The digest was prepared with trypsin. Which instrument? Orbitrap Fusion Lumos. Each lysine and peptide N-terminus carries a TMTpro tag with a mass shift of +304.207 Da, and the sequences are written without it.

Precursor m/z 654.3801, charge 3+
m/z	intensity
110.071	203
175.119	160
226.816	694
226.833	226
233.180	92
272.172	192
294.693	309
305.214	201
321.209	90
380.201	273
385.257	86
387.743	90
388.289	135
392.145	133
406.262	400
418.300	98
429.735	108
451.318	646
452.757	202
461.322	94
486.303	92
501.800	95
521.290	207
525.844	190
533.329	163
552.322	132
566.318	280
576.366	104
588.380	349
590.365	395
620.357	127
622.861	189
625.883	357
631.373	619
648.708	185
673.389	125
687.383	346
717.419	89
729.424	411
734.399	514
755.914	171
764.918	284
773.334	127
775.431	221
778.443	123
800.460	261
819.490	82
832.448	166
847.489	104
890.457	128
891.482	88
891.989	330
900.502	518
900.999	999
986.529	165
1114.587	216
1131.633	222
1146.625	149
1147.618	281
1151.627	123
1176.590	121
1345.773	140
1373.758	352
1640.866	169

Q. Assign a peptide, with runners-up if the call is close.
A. LRAEVEELEHK [secure, 99%]

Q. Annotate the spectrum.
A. 110.07 Imm-H, 294.69 y2++, 305.21 tag ion, 387.74 b4++, 418.30 b1, 451.32 y1, 501.80 b6++, 566.32 b7++, 588.38 y2, 622.86 b8++, 648.71 precursor-NH3+++, 687.38 b9++, 717.42 y3, 755.91 b10++, 1131.63 b7, 1373.76 b9
Likely interfering peptide: SEVNLGAGEAGSVTIPR [z=3] - 175.12 y1, 272.17 y2, 385.26 y3, 486.30 y4, 521.29 b2, 620.36 b3, 729.42 y7, 734.40 b4, 800.46 y8, 847.49 b5, 986.53 y10, 1114.59 y12